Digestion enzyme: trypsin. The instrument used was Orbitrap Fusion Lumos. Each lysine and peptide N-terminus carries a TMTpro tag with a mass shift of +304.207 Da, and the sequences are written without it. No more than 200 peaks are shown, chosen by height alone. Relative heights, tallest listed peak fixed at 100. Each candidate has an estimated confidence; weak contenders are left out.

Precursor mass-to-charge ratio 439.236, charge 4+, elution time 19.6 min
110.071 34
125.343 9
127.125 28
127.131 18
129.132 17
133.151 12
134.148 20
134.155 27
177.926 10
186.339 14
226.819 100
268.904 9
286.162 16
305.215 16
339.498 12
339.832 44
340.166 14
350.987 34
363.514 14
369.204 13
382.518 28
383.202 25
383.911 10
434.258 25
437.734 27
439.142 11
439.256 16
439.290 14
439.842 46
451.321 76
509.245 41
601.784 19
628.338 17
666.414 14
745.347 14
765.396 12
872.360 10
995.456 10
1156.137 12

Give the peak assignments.
  451.321 y1
  666.414 y4
  434.258 b1
  286.162 b2 2+
  628.338 b3
  765.396 b4
  383.202 b4 2+
  509.245 b6 2+
  339.832 b6 3+
  363.514 b7 3+
  382.518 b8 3+
  601.784 b9 2+
  110.071 imm. H
  305.215 whole tag
  127.125 reporter
  127.131 reporter
  129.132 reporter
  133.151 reporter
  134.148 reporter
  134.155 reporter
  340.166 b6 3+ isotope

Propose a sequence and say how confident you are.
EHGHHDAGGTK (very strong, 99%)

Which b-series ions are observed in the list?
b1, b2, b3, b4, b6, b7, b8 and b9.

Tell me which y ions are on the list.
y1 and y4.

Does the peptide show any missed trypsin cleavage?
Zero.

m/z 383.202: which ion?
The peak at m/z 383.202 belongs to b4 2+, i.e. the first 4 residues (EHGH), charge 2+.